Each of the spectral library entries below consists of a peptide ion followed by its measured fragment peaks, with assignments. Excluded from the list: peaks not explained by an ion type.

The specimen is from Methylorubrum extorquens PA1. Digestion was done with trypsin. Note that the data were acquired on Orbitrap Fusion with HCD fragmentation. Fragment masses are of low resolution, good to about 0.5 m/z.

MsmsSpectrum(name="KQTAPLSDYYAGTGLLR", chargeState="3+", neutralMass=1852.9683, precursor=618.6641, peaks=[(271.3, 117, "y2-NH3"), (288.3, 139, "y2"), (358.5, 78, "b3"), (412.4, 154, "b8-H2O++ or b4-NH3"), (421.3, 86, "b8++"), (507.5, 119, "y9++"), (559.6, 150, "y5"), (616.5, 1000, "y6"), (639.6, 167, "b6 or b12-H2O++"), (669.5, 120, "y7-H2O"), (687.5, 738, "y7"), (688.6, 393, "y7 iso1"), (713.8, 134, "y13++"), (718.5, 85, "b14-H2O++"), (841.6, 397, "b8"), (842.7, 188, "b8 iso1"), (850.7, 345, "y8"), (851.6, 101, "y8 iso1"), (1004.7, 193, "b9"), (1005.5, 99, "b9 iso1"), (1013.7, 77, "y9")])
P(correct): 99%

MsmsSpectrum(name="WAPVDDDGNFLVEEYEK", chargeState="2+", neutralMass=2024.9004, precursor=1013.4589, peaks=[(147.1, 41, "y1"), (230.2, 92, "a2"), (426.3, 31, "a4"), (439.4, 65, "y3"), (568.5, 95, "y4"), (697.6, 152, "y5"), (698.6, 35, "y5 iso1"), (796.5, 102, "y6"), (797.5, 38, "y6 iso1"), (885.2, 1000, "y15++"), (909.6, 54, "y7"), (920.5, 60, "y16++"), (1004.7, 41, "precursor-H2O++"), (1056.6, 44, "y8"), (1227.9, 58, "y10"), (1457.8, 44, "y12"), (1572.9, 130, "y13"), (1573.8, 44, "y13 iso1")])
P(correct): 99%

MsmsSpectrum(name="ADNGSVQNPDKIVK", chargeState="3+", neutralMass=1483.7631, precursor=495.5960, peaks=[(129.1, 364, "y1-H2O"), (147.1, 479, "y1"), (159.1, 538, "a2"), (187.1, 594, "b2"), (246.2, 241, "y2"), (272.2, 891, "y7+++"), (341.2, 219, "b4-NH3"), (350.2, 168, "y6++"), (471.6, 186, "y8++"), (487.4, 218, "y4"), (521.0, 304, "y9++"), (564.6, 253, "y10++"), (593.2, 1000, "y11++"), (602.3, 393, "y5"), (649.9, 503, "y12++"), (699.6, 402, "y6"), (700.5, 163, "y6 iso1"), (707.9, 309, "y13++"), (941.6, 132, "y8")])
P(correct): 99%

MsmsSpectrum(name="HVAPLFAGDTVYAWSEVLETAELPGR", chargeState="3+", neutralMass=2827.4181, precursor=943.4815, peaks=[(136.1, 38, "imm. Y"), (159.0, 188, "imm. W"), (175.2, 93, "y1"), (308.2, 41, "b3"), (329.1, 1000, "y3"), (397.4, 91, "b8++"), (442.3, 249, "y4"), (505.4, 44, "b10++"), (554.9, 31, "b11++"), (571.3, 151, "y5"), (642.4, 200, "y6"), (643.3, 32, "y6 iso1"), (672.0, 52, "b13++"), (743.7, 93, "y13++"), (765.0, 239, "b14++"), (908.5, 42, "b9"), (985.6, 66, "y9"), (1043.6, 31, "b19++"), (1108.6, 30, "b11"), (1129.7, 53, "b21++"), (1296.7, 30, "y24++"), (1342.7, 54, "b13")])
P(correct): 99%